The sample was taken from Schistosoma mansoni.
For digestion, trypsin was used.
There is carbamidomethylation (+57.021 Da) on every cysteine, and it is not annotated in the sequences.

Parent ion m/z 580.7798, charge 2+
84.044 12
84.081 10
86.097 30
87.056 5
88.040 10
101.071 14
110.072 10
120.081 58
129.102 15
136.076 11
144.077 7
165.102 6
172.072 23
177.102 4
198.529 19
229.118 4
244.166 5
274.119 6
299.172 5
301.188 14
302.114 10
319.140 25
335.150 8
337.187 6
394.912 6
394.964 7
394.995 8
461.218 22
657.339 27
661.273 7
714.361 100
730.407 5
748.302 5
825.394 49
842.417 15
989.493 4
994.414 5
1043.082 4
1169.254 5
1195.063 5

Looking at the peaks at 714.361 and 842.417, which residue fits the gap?
Gap 128.056: glutamine (Q), residue mass 128.059.

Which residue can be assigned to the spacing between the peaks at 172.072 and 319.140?
The interval measures 147.068 and matches phenylalanine (F), residue mass 147.068.

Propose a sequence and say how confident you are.
#1 NGFQGPVCGPK: almost certain

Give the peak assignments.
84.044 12 imm Q-NH3
84.081 10 imm K-NH3
86.097 30 unknown
87.056 5 a1
88.040 10 unknown
101.071 14 imm Q
110.072 10 unknown
120.081 58 imm F
129.102 15 y1-H2O
136.076 11 unknown
144.077 7 a2
165.102 6 unknown
172.072 23 b2
177.102 4 unknown
198.529 19 unknown
229.118 4 unknown
244.166 5 y2
274.119 6 unknown
299.172 5 unknown
301.188 14 y3
302.114 10 b3-NH3
319.140 25 b3
335.150 8 unknown
337.187 6 unknown
394.912 6 unknown
394.964 7 unknown
394.995 8 unknown
461.218 22 y4
657.339 27 y6
661.273 7 unknown
714.361 100 y7
730.407 5 unknown
748.302 5 unknown
825.394 49 y8-NH3
842.417 15 y8
989.493 4 y9
994.414 5 unknown
1043.082 4 unknown
1169.254 5 unknown
1195.063 5 unknown

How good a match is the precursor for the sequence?
The calculated m/z is 580.7795, so the error is +0.5 ppm.